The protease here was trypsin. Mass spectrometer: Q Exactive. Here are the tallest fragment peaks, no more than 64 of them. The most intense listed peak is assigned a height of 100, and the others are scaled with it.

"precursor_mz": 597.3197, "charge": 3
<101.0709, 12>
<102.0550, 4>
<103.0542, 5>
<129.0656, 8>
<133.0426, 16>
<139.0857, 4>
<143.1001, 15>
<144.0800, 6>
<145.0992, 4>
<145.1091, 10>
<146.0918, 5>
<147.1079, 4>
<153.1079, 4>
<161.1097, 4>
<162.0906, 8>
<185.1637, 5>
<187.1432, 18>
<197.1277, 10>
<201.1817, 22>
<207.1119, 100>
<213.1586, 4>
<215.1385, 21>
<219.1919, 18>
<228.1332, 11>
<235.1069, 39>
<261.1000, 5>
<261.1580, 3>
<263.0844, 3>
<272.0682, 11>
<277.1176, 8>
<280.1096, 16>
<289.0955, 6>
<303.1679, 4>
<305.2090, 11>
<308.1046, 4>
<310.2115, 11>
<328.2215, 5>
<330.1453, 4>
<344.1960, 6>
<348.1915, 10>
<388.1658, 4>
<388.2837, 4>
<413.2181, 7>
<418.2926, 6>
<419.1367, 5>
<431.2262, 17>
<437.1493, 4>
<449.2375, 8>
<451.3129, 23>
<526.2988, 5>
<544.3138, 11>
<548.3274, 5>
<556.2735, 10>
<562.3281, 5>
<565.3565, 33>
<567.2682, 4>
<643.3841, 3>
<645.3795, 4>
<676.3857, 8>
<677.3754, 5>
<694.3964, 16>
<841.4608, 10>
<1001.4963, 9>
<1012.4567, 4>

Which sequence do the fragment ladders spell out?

Charge 3+ and m/z 597.3197 put the neutral mass of the precursor at 1788.937 Da.

y series, read from the C-terminus, starting from water plus a proton (19.018):
y1 451.3129: +432.2951 = K(+304.21)
y2 565.3565: +114.0436 = N
y3 694.3964: +129.0399 = E
y4 841.4608: +147.0644 = F
y5 1001.4963: +160.0355 = C(+57.02)
Last y -> MH+ (whole peptide): 788.45 = a gap, left open

From a start of one proton (1.007), the b ions read from the N-terminal end:
b2 235.1069: +234.0996 = a gap consistent with A + Y, or F + S, or H + P
b3 348.1915: +113.0846 = L/I
b4 449.2375: +101.0460 = T
b5 562.3281: +113.0906 = L/I

Across the two ladders, b 562.3281 to the complement of y 1001.4963: 227.13 = a gap consistent with A + R, or L/I + N, or Q + V

What the steps support is <234.0996>LTL<227.13>C(cam)FENK(itraq8); they leave the rest open. Each L may be isoleucine.

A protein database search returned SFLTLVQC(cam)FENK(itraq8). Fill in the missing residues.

234.0996: SF, 234.100 by calculation
227.13: VQ, 227.127 by calculation
Total: 1788.939 Da calculated, 1788.937 Da from the precursor.

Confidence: near certain
Peak annotations: 101.07 -> immonium Q, 102.06 -> immonium E, 133.04 -> immonium C(cam), 185.16 -> int(LV-CO), 187.14 -> int(LT-CO), 197.13 -> int(LT-H2O), 207.11 -> a2, 213.16 -> int(LV), 215.14 -> int(LT), 228.13 -> int(VQ), 235.11 -> b2, 261.10 -> int(QC(cam)-CO), 261.16 -> int(FL), 277.12 -> int(FE), 280.11 -> int(C(cam)F-CO), 289.10 -> int(QC(cam)), 305.21 -> cleaved tag, 308.10 -> int(C(cam)F), 310.21 -> int(LTL-H2O), 328.22 -> int(LTL), 348.19 -> b3, 419.14 -> int(C(cam)FE-H2O), 431.23 -> b4-H2O, 437.15 -> int(C(cam)FE), 449.24 -> b4, 451.31 -> y1, 544.31 -> b5-H2O, 548.33 -> y2-NH3, 556.27 -> y6-H2O^2+, 562.33 -> b5, 565.36 -> y2, 643.38 -> b6-H2O, 676.39 -> y3-H2O, 677.38 -> y3-NH3, 694.40 -> y3, 841.46 -> y4, 1001.50 -> y5